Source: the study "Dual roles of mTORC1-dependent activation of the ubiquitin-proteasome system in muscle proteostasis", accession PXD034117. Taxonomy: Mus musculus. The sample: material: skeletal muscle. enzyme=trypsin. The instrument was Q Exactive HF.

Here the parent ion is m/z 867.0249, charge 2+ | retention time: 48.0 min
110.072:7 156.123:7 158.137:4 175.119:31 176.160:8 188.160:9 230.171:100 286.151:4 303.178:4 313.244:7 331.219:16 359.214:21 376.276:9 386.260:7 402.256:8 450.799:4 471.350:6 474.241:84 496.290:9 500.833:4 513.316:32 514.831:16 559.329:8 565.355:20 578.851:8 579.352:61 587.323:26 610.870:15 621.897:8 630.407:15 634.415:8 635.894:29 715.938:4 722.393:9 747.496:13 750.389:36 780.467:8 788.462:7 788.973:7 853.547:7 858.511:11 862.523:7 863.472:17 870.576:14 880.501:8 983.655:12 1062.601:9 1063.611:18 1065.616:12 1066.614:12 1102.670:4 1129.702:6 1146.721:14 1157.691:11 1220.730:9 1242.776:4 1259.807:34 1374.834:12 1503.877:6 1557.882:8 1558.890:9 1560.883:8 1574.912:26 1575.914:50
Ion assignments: 175.119 = y1 | 303.178 = y2 | 513.316 = y4 | 870.576 = y5 | 983.655 = y6 | 1146.721 = y7 | 1259.807 = y8 | 630.407 = y8^2 | 1374.834 = y9 | 359.214 = b1 | 474.241 = b2 | 587.323 = b3 | 750.389 = b4 | 863.472 = b5 | 1220.730 = b6 | 610.870 = b6^2 | 715.938 = b8^2 | 286.151 = y2-17 | 496.290 = y4-17 | 853.547 = y5-17 | 1129.702 = y7-17 | 565.355 = y7-17^2 | 1242.776 = y8-17 | 621.897 = y8-17^2 | 331.219 = a1 | 559.329 = a3 | 722.393 = a4 | 858.511 = parent-17^2 | 471.350 = internal LK[TMT6plex] | 634.415 = internal YLK[TMT6plex] | 747.496 = internal LYLK[TMT6plex] | 230.171 = whole tag
Best match: [TMT6plex]-EDLYLK[TMT6plex]PIQR
Confidence in the match: 99%
Mods: a TMT 6/10/11-plex tag on the N-terminus and a TMT 6/10/11-plex tag on K6; Formula: C74[13C]8H135N17[15N]2O21; Bond coverage: 8 of 9; Protein match: Elongation factor 2 (Eef2, P58252); Taxon: Mus musculus; Precursor neutral mass: 1732.035 Da